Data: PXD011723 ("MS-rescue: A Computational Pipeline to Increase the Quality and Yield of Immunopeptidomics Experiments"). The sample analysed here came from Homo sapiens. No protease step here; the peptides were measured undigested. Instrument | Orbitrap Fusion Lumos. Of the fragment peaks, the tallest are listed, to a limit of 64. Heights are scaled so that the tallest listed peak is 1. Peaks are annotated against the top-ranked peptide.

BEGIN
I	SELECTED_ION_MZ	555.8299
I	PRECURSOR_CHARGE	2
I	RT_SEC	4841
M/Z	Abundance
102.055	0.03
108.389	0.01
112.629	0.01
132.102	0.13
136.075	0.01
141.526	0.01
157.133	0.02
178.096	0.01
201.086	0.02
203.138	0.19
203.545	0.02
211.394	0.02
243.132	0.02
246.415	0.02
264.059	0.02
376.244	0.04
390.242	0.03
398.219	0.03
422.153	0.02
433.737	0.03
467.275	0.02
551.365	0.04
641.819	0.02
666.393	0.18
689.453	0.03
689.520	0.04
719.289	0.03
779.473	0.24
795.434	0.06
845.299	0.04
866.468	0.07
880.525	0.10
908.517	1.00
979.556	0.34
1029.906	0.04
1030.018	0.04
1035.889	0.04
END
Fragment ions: y(1) +L (132.102), y(2) +A (203.138), b(5) (551.365), b(6) +D (666.393), b(7) +L (779.473), b(7)^2 (390.242), b(8) +E (908.517), b(9) +A (979.556), a(8) (880.525), int EA (201.086), int LE (243.132), Imm-E (102.055)
Assignment: LPRLADLEAL (prob. 99%)
Modified residues: none | Explained intensity: 77% | Cleavages seen: 5 of 9 | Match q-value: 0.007 | Protein match: Ribonuclease H2 subunit A (RNASEH2A, O75792) | Protein positions: 54-63 | Taxon: Homo sapiens | Observed mass: 1109.645 Da